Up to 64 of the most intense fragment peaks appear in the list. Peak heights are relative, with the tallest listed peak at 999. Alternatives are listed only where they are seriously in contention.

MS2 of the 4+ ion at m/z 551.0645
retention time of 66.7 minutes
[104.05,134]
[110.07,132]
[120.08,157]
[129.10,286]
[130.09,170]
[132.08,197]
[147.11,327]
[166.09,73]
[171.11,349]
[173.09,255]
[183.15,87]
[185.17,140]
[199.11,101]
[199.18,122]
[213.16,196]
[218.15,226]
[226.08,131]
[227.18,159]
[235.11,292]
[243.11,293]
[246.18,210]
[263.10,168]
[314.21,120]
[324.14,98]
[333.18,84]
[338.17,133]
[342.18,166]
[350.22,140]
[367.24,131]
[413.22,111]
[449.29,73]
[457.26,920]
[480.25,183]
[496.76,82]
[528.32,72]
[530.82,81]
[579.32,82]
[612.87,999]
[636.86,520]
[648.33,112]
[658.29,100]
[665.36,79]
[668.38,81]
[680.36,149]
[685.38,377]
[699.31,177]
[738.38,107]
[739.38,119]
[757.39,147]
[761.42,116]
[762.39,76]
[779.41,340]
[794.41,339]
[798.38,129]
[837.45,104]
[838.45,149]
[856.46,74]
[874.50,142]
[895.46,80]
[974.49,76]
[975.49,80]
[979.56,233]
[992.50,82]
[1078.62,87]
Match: VLHVSENPTPLTVRVSPEVK
Reliability: 90%
Modified residues: none | Chemical formula: C98H165N27O30 | Monoisotopic mass: 2200.2216 Da | Precursor error: +3.3 ppm | Matched intensity: 32% | Bond coverage: 8 of 19 | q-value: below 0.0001 | Species: Mus musculus | Order taken from the database: V1-L2, S5-E6, P8-T9, P10-E18
Labelled peaks:
[104.05,134] [?]
[110.07,132] [imm H]
[120.08,157] [?]
[129.10,286] [y1-18]
[130.09,170] [y1-17]
[132.08,197] [?]
[147.11,327] [y1]
[166.09,73] [?]
[171.11,349] [?]
[173.09,255] [?]
[183.15,87] [?]
[185.17,140] [a2]
[199.11,101] [?]
[199.18,122] [?]
[213.16,196] [b2]
[218.15,226] [?]
[226.08,131] [?]
[227.18,159] [?]
[235.11,292] [?]
[243.11,293] [?]
[246.18,210] [y2]
[263.10,168] [?]
[314.21,120] [int. LTV]
[324.14,98] [?]
[333.18,84] [?]
[338.17,133] [?]
[342.18,166] [?]
[350.22,140] [b3]
[367.24,131] [?]
[413.22,111] [?]
[449.29,73] [b4]
[457.26,920] [?]
[480.25,183] [b9-18^2]
[496.76,82] [?]
[528.32,72] [?]
[530.82,81] [?]
[579.32,82] [?]
[612.87,999] [y11^2]
[636.86,520] [?]
[648.33,112] [?]
[658.29,100] [?]
[665.36,79] [b6]
[668.38,81] [?]
[680.36,149] [?]
[685.38,377] [b13-18^2]
[699.31,177] [?]
[738.38,107] [?]
[739.38,119] [?]
[757.39,147] [?]
[761.42,116] [?]
[762.39,76] [?]
[779.41,340] [b7]
[794.41,339] [?]
[798.38,129] [?]
[837.45,104] [?]
[838.45,149] [?]
[856.46,74] [?]
[874.50,142] [?]
[895.46,80] [?]
[974.49,76] [?]
[975.49,80] [?]
[979.56,233] [?]
[992.50,82] [?]
[1078.62,87] [?]

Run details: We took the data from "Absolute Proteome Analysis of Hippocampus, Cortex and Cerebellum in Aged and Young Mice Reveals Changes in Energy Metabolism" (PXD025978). Sample from Mus musculus. Recorded for this sample: strain: C57BL/10J; extract: SDS lysate, MED FASP LysC and trypsin digest. Digestion enzyme: trypsin. The measurements used Q Exactive HF as the mass spectrometer and HCD for fragmentation.